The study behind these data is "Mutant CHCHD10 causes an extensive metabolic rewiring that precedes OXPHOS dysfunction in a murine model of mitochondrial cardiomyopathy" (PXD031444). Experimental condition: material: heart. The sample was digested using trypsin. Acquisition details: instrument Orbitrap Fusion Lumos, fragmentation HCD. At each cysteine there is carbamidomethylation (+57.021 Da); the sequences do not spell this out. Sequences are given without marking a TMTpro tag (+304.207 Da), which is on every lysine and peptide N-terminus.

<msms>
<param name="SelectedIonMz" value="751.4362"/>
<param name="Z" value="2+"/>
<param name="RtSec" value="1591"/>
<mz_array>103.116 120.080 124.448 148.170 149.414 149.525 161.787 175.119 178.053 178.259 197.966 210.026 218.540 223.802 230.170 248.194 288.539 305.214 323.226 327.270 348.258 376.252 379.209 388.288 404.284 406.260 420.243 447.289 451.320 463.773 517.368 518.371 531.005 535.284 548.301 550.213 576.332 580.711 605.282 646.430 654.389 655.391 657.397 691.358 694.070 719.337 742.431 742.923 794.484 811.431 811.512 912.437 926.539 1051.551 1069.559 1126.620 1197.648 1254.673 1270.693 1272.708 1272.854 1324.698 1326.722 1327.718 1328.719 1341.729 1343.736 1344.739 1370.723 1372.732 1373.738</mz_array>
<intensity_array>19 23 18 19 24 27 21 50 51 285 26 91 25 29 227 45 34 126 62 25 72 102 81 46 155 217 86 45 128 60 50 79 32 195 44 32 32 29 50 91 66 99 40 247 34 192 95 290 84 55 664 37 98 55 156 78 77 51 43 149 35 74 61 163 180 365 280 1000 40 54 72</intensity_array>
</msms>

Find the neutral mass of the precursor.
First m/z − 1.00728, then × 2: 1500.858 Da.

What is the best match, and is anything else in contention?
- AAEDGFRK, 95%

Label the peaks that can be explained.
mz,ion
451.320,y1
811.512,y4
406.260,y4++
926.539,y5
463.773,y5++
1126.620,y7
376.252,b1
447.289,b2
576.332,b3
691.358,b4
1051.551,b7
794.484,y4-NH3
348.258,a1
742.431,precursor-H2O++
742.923,precursor-NH3++
120.080,Imm-F
305.214,intact tag